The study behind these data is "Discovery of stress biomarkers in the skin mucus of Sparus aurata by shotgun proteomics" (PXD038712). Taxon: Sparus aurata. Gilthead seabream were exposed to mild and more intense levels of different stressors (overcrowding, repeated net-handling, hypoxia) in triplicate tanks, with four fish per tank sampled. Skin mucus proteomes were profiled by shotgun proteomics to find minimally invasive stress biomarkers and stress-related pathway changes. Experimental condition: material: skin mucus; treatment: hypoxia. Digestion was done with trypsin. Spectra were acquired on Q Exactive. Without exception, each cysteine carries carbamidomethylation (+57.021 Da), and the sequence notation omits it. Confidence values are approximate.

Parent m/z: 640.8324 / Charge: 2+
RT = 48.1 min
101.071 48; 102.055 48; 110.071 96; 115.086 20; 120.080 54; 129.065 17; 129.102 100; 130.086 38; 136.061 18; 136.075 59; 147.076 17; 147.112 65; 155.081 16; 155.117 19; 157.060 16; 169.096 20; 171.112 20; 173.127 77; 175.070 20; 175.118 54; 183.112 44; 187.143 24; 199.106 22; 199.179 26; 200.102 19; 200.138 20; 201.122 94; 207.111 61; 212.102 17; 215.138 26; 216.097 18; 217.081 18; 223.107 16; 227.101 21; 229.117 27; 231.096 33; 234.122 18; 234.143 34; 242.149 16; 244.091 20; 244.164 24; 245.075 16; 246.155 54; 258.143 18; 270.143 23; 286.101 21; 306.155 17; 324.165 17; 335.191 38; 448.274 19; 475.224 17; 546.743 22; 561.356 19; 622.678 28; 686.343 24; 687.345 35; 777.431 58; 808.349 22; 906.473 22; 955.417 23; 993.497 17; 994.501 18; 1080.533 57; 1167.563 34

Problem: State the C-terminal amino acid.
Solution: The residue is lysine (K).

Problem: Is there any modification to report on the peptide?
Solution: None to report.

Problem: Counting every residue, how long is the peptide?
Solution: Number of residues: 12.

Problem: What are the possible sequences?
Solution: LSSSESELLTSK
Conf.: near certain, 99%

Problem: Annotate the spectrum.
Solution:
147.112 → y1
234.143 → y2
335.191 → y3
448.274 → y4
561.356 → y5
777.431 → y7
906.473 → y8
993.497 → y9
1080.533 → y10
1167.563 → y11
201.122 → b2
129.102 → y1-H2O
130.086 → y1-NH3
183.112 → b2-H2O
270.143 → b3-H2O
173.127 → a2
102.055 → imm E
994.501 → y9 13C

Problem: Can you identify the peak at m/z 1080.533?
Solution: m/z 1080.533 is identified as y10, representing the last 10 residues (SSESELLTSK), charge 1+.

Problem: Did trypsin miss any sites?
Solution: Missed cleavages: none.

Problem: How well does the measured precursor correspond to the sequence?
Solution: The m/z should be 640.8326 in theory, so the error is -0.4 ppm.